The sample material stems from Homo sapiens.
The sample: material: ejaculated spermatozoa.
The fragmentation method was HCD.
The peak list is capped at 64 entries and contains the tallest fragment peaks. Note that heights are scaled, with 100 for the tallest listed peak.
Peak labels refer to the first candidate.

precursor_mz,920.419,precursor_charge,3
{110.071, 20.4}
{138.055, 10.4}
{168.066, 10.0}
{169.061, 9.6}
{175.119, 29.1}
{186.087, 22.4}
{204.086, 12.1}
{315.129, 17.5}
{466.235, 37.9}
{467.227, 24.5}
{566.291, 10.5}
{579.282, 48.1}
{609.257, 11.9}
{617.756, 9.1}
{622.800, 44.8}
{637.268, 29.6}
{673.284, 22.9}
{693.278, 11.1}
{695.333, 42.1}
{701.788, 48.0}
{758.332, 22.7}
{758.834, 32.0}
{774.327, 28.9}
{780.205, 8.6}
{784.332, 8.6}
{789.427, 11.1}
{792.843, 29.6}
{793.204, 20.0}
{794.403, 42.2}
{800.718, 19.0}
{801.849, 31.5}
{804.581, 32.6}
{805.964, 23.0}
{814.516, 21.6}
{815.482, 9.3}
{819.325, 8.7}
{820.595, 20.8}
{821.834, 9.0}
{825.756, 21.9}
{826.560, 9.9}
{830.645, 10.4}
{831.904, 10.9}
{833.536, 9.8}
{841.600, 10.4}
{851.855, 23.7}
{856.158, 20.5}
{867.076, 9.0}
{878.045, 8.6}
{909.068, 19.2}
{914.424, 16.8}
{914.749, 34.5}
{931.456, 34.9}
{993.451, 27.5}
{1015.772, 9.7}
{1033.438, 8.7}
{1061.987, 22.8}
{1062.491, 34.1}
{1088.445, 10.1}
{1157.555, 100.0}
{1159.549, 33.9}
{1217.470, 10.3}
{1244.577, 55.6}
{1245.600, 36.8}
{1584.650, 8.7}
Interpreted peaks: 175.12: y_1 +R | 467.23: y_3 +YE | 566.29: y_4 +V | 695.33: y_5 +E | 794.40: y_6 +V | 931.46: y_7 +H | 466.24: y_7++ | 1157.56: y_9 +PE | 579.28: y_9++ | 1244.58: y_10 +S | 622.80: y_10++ | 993.45: y_17++ | 1061.99: y_18++ +H | 186.09: b_2 +GQ | 315.13: b_3 +E | 637.27: b_6 +QGH | 774.33: b_7 +H | 1088.45: b_10 +GQE | 673.28: b_12++ +EQ | 701.79: b_13++ +G | 758.33: b_14++ +L | 801.85: b_15++ +S | 169.06: b_2-NH3 | 693.28: b_13-NH3++ | 792.84: b_15-H2O++ | 914.42: precursor-H2O+++ | 914.75: precursor-NH3+++ | 110.07: imm. H | 758.83: b_14++ 13C | 1062.49: y_18++ 13C
Sequence: GQEQGHHGQEEQGLSPEHVEVYER (0.99)
Calculated mass: 2758.2331 Da
From protein: Protamine-2 (PRM2, P04554)
Residues whose order the peaks leave open: G1-Q2, Q4-H6, G8-E10, E11-Q12, P16-E17, Y22-E23